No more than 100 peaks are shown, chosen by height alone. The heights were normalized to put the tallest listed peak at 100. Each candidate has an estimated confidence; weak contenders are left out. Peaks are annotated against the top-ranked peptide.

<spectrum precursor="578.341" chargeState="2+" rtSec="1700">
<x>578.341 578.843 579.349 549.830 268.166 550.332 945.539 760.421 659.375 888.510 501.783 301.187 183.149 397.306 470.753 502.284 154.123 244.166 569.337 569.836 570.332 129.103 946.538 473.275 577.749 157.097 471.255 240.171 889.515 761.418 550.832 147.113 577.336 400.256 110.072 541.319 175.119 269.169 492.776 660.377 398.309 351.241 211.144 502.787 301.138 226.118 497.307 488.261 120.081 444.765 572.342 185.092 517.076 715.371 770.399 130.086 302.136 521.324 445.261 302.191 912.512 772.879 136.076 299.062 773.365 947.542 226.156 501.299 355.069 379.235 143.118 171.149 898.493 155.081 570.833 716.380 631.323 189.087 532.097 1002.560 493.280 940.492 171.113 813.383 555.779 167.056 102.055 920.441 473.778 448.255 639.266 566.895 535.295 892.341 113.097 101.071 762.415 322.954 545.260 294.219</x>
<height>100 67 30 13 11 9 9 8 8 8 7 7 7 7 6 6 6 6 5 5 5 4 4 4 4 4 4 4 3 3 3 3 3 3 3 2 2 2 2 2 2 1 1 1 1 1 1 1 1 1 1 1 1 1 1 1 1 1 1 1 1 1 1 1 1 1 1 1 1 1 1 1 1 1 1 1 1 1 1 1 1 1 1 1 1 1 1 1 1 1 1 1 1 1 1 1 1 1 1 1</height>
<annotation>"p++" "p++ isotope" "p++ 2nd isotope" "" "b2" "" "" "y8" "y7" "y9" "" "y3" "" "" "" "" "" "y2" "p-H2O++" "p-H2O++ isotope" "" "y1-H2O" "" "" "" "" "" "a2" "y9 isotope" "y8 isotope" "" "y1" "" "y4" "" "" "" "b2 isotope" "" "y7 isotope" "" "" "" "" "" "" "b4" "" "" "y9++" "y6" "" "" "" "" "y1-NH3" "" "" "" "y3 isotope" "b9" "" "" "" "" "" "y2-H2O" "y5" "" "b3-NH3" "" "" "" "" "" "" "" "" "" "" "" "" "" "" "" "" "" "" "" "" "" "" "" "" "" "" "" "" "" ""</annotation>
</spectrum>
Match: (+42.01)-PKKTSATVGPK
Certainty: 0.99
Close rivals: none found
PTMs: acetylation on the N-terminus | Share of listed intensity explained: 66% | Backbone bonds with an ion: 9 of 10 | Protein match: Histone H2AX (H2AX, P16104) | Location: 118-128 | Species: Homo sapiens | Neutral mass: 1154.667 Da | Order not shown by the fragments: P1-K2

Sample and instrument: Taxonomy: Homo sapiens. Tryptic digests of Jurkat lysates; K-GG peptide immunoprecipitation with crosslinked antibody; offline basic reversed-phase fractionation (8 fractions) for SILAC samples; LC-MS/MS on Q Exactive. Experimental condition: extract: K-GG peptide immunoprecipitation; treatment: none. Fragmentation = HCD.